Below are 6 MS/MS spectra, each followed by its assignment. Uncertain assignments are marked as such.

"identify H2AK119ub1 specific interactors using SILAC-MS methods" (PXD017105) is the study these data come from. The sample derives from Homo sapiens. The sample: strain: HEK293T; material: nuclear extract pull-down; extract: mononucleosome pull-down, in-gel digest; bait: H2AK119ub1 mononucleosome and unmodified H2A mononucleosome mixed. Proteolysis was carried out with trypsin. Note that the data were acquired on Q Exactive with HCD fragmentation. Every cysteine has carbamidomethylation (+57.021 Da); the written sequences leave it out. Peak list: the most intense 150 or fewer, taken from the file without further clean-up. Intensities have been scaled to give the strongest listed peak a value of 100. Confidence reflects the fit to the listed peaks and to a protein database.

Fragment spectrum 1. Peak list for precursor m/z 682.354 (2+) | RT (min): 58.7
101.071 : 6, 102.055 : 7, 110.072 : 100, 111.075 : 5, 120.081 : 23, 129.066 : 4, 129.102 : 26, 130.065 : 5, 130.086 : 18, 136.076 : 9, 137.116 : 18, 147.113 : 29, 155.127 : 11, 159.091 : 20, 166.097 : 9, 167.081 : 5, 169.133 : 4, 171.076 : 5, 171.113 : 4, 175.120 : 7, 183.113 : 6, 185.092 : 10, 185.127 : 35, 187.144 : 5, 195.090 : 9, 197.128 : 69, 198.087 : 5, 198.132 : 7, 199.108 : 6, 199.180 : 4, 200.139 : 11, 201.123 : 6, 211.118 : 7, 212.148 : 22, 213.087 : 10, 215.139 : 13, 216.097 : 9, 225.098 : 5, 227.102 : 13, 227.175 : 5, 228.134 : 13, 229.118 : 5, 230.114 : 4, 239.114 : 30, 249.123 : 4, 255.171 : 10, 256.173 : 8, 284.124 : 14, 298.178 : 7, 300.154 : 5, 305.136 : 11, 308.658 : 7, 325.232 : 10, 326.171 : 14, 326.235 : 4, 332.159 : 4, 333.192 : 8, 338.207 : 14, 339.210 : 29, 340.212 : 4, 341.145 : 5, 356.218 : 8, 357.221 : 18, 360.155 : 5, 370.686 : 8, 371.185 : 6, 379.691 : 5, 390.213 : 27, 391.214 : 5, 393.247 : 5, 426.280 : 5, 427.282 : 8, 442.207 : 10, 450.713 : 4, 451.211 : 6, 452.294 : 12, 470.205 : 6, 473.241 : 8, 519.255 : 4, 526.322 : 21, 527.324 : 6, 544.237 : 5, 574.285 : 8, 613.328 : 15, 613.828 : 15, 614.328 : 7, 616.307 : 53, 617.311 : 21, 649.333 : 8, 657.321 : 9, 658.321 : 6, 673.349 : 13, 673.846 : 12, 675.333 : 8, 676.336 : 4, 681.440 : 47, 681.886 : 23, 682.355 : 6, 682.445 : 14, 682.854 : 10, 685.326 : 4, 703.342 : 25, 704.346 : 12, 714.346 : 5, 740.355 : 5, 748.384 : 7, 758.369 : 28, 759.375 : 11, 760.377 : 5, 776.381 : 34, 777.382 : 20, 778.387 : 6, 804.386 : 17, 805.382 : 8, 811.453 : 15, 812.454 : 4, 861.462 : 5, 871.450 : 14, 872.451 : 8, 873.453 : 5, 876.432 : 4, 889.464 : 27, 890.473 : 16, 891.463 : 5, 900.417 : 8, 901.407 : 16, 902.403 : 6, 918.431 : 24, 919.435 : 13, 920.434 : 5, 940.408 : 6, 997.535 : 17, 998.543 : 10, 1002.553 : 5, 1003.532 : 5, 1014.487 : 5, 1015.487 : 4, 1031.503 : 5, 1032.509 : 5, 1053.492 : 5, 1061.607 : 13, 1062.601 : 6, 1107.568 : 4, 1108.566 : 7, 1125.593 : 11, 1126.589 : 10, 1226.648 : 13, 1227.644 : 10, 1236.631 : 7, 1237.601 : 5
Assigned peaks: 101.071 immonium Q | 110.072 immonium H | 111.075 immonium H isotope | 159.091 immonium W | 185.127 y(1)+ | 211.118 a(2)+ | 239.114 b(2)+ | 300.154 y(2)+ | 526.322 y(4)+ | 527.324 y(4)+ isotope | 613.828 y(10)++ | 614.328 y(10)++ isotope | 673.349 p-H2O++ | 673.846 p-H2O++ isotope | 682.355 p++ | 682.854 p++ isotope | 811.453 y(7)+ | 812.454 y(7)+ isotope | 997.535 y(8)+ | 998.543 y(8)+ isotope | 1108.566 y(9)-NH3+ | 1125.593 y(9)+ | 1126.589 y(9)+ isotope | 1226.648 y(10)+ | 1227.644 y(10)+ isotope
Top hit: HTQWGLDLLDR[Label:13C(6)15N(4)] - 0.99
Chemical formula: C54[13C]6H92N14[15N]4O18
Order not fixed by the main ion series: G5-D7

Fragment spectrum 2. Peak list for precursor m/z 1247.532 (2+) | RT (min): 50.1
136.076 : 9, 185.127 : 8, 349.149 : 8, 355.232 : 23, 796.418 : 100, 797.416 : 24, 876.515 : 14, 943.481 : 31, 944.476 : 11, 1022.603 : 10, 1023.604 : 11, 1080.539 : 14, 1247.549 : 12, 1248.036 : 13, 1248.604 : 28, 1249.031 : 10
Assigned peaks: 136.076 immonium Y | 185.127 y(1)+ | 349.149 b(3)+ | 355.232 y(3)+ | 796.418 y(7)+ | 797.416 y(7)+ isotope | 943.481 y(8)+ | 944.476 y(8)+ isotope | 1080.539 y(9)+
Top hit: AYNADFDGDEMNAHFPQSELGR[Label:13C(6)15N(4)] - 0.90
Chemical formula: C100[13C]6H150N26[15N]4O38S
Order not fixed by the main ion series: A1-N3, A4-A13, P16-E19, L20-G21

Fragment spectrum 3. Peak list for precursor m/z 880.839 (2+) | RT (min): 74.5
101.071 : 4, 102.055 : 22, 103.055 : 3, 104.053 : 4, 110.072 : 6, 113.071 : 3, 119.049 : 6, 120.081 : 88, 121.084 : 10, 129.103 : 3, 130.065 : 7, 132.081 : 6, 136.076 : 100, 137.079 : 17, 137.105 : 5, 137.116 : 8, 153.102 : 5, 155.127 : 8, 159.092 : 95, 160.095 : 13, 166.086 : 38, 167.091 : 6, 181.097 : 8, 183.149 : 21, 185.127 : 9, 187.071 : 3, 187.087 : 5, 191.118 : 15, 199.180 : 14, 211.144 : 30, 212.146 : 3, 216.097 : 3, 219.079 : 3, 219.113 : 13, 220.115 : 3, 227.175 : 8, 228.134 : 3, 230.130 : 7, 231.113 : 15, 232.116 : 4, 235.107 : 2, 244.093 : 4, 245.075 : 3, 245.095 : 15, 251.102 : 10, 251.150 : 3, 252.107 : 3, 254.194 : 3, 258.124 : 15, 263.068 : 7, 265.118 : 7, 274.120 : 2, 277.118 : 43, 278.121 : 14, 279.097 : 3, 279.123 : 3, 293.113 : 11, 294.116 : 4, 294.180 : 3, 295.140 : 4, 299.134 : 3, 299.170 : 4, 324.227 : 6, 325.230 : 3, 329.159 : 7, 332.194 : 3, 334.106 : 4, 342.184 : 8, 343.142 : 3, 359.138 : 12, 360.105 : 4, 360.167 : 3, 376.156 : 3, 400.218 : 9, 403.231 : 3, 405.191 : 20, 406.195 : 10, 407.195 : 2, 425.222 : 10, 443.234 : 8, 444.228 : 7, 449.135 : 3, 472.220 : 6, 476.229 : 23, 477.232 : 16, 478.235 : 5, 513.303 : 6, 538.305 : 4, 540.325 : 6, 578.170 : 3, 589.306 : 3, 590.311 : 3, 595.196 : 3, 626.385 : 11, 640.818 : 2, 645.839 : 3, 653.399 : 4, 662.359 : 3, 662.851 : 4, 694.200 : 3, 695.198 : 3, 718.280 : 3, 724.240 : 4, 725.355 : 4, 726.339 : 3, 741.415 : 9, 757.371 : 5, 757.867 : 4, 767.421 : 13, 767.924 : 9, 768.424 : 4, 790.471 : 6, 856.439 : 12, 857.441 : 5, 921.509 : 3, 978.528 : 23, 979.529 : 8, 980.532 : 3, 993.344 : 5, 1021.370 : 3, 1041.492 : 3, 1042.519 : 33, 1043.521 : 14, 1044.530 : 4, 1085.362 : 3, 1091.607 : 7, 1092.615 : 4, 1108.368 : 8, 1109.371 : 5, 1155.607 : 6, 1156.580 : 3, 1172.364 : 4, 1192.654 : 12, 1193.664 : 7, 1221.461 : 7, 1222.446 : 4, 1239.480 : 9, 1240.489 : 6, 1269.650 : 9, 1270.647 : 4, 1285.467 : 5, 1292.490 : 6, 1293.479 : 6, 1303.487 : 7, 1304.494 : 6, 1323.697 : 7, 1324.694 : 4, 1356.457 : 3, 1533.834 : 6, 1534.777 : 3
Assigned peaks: 102.055 immonium E | 104.053 immonium M | 120.081 immonium F | 121.084 immonium F isotope | 136.076 immonium Y | 137.079 immonium Y isotope | 159.092 immonium W | 160.095 immonium W isotope | 166.086 y(1)+ | 167.091 y(1)+ isotope | 185.127 internal AI | 187.071 internal AD | 191.118 a(2)+ | 219.079 internal M[Oxidation]A | 219.113 b(2)+ | 220.115 b(2)+ isotope | 230.130 internal AW-CO | 245.075 internal DE | 258.124 internal AW | 263.068 internal DM[Oxidation] | 265.118 internal YE-CO | 277.118 y(2)-H2O+ | 278.121 y(2)-H2O+ isotope | 279.123 y(2)-H2O+ 2nd isotope | 293.113 internal YE | 294.116 internal YE isotope | 329.159 internal AWA | 334.106 internal DM[Oxidation]A | 376.156 internal IDM[Oxidation] | 405.191 b(3)+ | 406.195 b(3)+ isotope | 407.195 b(3)+ 2nd isotope | 449.135 internal DM[Oxidation]AD | 476.229 b(4)+ | 477.232 b(4)+ isotope | 478.235 b(4)+ 2nd isotope | 589.306 b(5)+ | 595.196 y(4)+ | 724.240 y(5)+ | 993.344 y(8)-CH4SO+ | 1108.368 y(9)-CH4SO+ | 1109.371 y(9)-CH4SO+ isotope | 1172.364 y(9)+ | 1221.461 y(10)-CH4SO+ | 1292.490 y(11)-CH4SO+ | 1303.487 b(11)+ | 1304.494 b(11)+ isotope
Top hit: FAWAIDM[Oxidation]ADEDYEF and a sodium ion in place of a proton (+21.982 Da), position not fixed by the fragments - 0.90

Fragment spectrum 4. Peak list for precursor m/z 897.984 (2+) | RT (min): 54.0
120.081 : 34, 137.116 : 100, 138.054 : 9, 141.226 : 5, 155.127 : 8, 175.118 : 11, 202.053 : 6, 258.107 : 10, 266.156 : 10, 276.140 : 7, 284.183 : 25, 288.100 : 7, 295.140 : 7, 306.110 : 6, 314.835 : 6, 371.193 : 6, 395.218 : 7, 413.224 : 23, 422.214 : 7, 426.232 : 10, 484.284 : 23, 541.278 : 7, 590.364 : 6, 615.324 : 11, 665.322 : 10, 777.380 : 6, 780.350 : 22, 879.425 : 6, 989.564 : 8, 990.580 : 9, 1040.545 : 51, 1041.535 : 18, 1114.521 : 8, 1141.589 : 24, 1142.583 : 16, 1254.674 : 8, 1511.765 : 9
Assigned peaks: 120.081 immonium F | 137.116 y(1)-H2O+ | 155.127 y(1)+ | 258.107 internal EQ | 266.156 y(2)-H2O+ | 284.183 b(2)+ | 371.193 internal EQL | 395.218 b(3)-H2O+ | 413.224 b(3)+ | 426.232 internal PSQI | 484.284 y(4)+ | 541.278 b(4)+ | 615.324 y(5)+ | 1040.545 y(9)+ | 1141.589 y(10)+ | 1142.583 y(10)+ isotope | 1254.674 y(11)+ | 1511.765 y(13)+
Top hit: FK[Label:13C(6)15N(2)]EQLTPSQIMSLEK[Label:13C(6)15N(2)] - 0.99
Chemical formula: C67[13C]12H131N15[15N]4O25S
Order not fixed by the main ion series: F1-K2, P7-I10, S12-E14

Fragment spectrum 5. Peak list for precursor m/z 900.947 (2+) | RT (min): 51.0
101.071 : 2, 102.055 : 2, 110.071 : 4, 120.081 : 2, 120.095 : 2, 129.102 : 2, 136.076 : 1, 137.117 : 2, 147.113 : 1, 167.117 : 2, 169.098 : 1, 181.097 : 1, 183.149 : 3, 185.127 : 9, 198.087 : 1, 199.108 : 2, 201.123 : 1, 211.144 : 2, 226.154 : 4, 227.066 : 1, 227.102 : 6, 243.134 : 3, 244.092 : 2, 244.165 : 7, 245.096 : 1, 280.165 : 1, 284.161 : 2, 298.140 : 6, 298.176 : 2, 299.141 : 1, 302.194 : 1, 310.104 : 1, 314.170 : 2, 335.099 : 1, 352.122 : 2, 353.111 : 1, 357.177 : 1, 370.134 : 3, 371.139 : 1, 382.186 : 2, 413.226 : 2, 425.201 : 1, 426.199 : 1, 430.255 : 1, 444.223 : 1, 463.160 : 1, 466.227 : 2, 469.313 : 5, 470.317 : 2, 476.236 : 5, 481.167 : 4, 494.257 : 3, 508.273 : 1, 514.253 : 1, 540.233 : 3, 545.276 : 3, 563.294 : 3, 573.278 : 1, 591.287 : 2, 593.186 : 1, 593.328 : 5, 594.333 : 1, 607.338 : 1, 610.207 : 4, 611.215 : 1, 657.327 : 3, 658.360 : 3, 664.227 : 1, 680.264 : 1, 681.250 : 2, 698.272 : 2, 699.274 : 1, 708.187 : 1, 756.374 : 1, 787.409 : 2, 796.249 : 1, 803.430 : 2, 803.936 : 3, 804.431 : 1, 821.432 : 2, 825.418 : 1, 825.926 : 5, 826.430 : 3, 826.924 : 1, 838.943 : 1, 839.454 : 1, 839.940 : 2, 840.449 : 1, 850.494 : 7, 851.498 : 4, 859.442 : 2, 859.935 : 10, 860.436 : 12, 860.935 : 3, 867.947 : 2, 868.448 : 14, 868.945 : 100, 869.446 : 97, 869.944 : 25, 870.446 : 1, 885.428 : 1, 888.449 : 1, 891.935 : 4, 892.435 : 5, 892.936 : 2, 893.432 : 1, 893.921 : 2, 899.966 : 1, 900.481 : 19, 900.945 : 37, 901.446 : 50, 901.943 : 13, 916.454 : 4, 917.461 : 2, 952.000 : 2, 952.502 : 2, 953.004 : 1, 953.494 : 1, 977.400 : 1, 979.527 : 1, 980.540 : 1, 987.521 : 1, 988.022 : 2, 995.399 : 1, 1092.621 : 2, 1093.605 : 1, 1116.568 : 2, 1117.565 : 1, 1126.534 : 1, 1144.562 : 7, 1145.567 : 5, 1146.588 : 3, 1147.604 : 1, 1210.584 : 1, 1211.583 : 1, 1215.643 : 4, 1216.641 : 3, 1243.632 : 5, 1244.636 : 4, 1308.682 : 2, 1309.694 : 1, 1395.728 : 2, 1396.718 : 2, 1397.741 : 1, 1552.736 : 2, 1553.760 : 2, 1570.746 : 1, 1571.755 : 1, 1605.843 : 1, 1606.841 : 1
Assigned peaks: 102.055 immonium E | 120.081 immonium F | 136.076 immonium Y | 167.117 y(1)-H2O+ | 185.127 y(1)+ | 314.170 y(2)+ | 444.223 b(3)+ | 494.257 y(4)-CH4SO+ | 508.273 b(8)++ | 563.294 a(4)+ | 573.278 b(4)-H2O+ | 591.287 b(4)+ | 593.328 y(5)-CH4SO+ | 594.333 y(5)-CH4SO+ isotope | 657.327 y(5)+ | 787.409 b(6)+ | 821.432 y(7)-CH4SO+ | 868.945 p-CH4SO++ | 869.446 p-CH4SO++ isotope | 869.944 p-CH4SO++ 2nd isotope | 870.446 p-CH4SO++ 3rd isotope | 885.428 y(7)+ | 891.935 p-H2O++ | 892.435 p-NH3++ | 892.936 p-NH3++ isotope | 893.432 p-NH3++ 2nd isotope | 900.945 p++ | 901.446 p++ isotope | 901.943 p++ 2nd isotope | 916.454 b(7)+ | 917.461 b(7)+ isotope | 1116.568 a(9)+ | 1117.565 a(9)+ isotope | 1144.562 b(9)+ | 1145.567 b(9)+ isotope | 1210.584 y(10)+ | 1211.583 y(10)+ isotope | 1215.643 a(10)+ | 1216.641 a(10)+ isotope | 1243.632 b(10)+ | 1244.636 b(10)+ isotope
Top hit: R[Label:13C(6)15N(4)]YNFPVEVEVPM[Oxidation]ER[Label:13C(6)15N(4)] - 0.75

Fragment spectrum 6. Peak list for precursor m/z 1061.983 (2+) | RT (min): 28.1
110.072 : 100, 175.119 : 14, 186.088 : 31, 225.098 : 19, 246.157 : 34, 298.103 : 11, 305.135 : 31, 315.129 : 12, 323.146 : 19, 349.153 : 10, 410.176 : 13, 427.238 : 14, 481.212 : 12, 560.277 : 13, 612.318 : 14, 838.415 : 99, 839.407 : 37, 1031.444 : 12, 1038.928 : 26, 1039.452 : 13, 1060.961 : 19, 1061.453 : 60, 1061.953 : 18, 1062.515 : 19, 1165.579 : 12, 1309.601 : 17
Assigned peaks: 186.088 b(2)+ | 298.103 b(3)-NH3+ | 315.129 b(3)+ | 427.238 y(5)+ | 612.318 y(7)+ | 838.415 y(9)+ | 1309.601 y(14)+
Top hit: GQEADLEAGGEEVPEANGSAGK[Label:13C(6)15N(2)] - 0.90
Chemical formula: C79[13C]6H135N23[15N]2O38
Order not fixed by the main ion series: G1-Q2, A4-A8, G9-V13, P14-E15, A16-N17, G18-K22